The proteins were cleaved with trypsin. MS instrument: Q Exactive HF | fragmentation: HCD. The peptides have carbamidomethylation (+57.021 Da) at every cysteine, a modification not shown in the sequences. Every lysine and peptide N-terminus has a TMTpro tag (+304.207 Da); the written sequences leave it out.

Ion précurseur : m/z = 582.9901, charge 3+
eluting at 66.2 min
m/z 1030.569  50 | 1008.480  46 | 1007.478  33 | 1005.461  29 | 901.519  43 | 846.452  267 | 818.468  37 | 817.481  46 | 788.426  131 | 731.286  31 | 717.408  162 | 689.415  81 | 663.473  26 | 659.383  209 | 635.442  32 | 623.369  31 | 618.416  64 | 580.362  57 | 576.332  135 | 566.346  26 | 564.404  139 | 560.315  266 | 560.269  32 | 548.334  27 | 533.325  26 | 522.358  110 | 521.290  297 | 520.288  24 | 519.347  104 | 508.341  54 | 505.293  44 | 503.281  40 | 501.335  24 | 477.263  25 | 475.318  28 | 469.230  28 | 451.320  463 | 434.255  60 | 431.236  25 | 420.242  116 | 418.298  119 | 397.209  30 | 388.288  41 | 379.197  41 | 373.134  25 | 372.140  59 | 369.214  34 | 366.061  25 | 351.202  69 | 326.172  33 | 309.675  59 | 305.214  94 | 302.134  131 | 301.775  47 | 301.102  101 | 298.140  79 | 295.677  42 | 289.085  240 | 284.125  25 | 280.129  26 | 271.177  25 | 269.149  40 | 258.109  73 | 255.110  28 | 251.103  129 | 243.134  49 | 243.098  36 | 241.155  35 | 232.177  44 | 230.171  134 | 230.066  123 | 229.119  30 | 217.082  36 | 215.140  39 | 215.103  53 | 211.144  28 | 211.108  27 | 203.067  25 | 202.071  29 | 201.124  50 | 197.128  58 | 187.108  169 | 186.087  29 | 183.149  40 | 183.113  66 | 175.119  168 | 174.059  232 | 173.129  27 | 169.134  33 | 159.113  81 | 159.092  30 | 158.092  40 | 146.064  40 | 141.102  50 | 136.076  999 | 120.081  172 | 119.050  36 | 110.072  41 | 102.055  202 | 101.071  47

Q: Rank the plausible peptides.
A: DTPVELEVGQSLR (0.99)

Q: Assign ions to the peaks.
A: 101.071 is imm Q; 102.055 is imm E; 158.092 is y1-NH3; 175.119 is y1; 271.177 is y2-NH3; 305.214 is whole tag; 326.172 is int. PVE; 420.242 is b1; 503.281 is b2-H2O; 521.290 is b2; 560.315 is y5; 659.383 is y6; 689.415 is a4; 717.408 is b4; 788.426 is y7; 846.452 is b5; 901.519 is y8

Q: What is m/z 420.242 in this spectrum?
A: Assignment for m/z 420.242: b1, i.e. the first residue (D), charge 1+.

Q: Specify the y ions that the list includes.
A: y1, y5, y6, y7 and y8.